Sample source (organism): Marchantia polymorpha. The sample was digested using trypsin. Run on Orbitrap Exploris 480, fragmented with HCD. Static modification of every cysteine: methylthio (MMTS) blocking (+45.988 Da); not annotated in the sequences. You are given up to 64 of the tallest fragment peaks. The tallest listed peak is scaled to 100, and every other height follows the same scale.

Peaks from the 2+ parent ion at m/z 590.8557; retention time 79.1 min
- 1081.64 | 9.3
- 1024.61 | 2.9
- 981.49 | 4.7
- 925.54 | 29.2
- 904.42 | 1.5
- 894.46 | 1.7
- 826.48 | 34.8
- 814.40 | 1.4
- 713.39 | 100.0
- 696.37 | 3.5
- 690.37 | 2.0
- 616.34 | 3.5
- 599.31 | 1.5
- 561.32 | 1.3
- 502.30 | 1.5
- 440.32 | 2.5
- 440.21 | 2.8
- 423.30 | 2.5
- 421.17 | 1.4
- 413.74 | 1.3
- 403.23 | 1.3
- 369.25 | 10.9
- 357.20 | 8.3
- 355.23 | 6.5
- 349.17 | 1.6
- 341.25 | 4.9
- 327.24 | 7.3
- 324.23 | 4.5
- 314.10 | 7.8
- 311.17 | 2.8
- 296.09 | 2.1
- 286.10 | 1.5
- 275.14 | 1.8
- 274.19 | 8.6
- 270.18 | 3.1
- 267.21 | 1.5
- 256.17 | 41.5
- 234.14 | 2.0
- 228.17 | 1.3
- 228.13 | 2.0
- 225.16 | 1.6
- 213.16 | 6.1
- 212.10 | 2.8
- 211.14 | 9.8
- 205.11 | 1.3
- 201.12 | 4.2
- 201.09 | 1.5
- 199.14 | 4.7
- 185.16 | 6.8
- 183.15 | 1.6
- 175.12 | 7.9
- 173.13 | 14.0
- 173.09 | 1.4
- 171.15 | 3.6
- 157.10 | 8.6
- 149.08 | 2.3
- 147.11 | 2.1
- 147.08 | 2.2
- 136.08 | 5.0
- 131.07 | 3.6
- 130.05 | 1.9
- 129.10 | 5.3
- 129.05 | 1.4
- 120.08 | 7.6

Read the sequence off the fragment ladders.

Given a precursor m/z of 590.8557 and a charge of 2+, the neutral mass equals 1179.697 Da.

y series, reading in from the C-terminus, initial value water plus a proton (19.018):
y1 175.12: +156.10 = R
y2 274.19: +99.07 = V
y3 403.23: +129.04 = E
y4 502.30: +99.07 = V
y5 616.34: +114.04 = N
y6 713.39: +97.05 = P
y7 826.48: +113.09 = L/I
y8 925.54: +99.06 = V
y9 1024.61: +99.07 = V
y10 1081.64: +57.03 = G
Last y -> MH+ (whole peptide): 99.06 = V

b-ion series, N-terminus onward, starting at 1.007 (a proton):
b(n) 157.10: +156.09 = tentatively R, or G + V, order unknown
b(n) 256.17: +99.07 = V
b(n) 355.23: +99.06 = V

Assigned peptide VGVVLPNVEVR, theoretical mass 1179.698 Da. These steps cannot tell L from I.

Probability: 99%
Annotation: 129.10 (a2+) | 157.10 (b2+) | 171.15 (internal-VV-CO) | 175.12 (y1+) | 183.15 (internal-LP-CO) | 185.16 (internal-VL-CO) | 199.14 (internal-VV) | 211.14 (internal-LP) | 212.10 (internal-PN) | 213.16 (internal-VL) | 228.17 (a3+) | 256.17 (b3+) | 274.19 (y2+) | 311.17 (internal-PNV) | 327.24 (a4+) | 355.23 (b4+) | 357.20 (y6++) | 369.25 (internal-GVVL) | 403.23 (y3+) | 413.74 (y7++) | 440.21 (internal-PNVE) | 502.30 (y4+) | 599.31 (y5-NH3+) | 616.34 (y5+) | 696.37 (y6-NH3+) | 713.39 (y6+) | 826.48 (y7+) | 925.54 (y8+) | 1024.61 (y9+) | 1081.64 (y10+)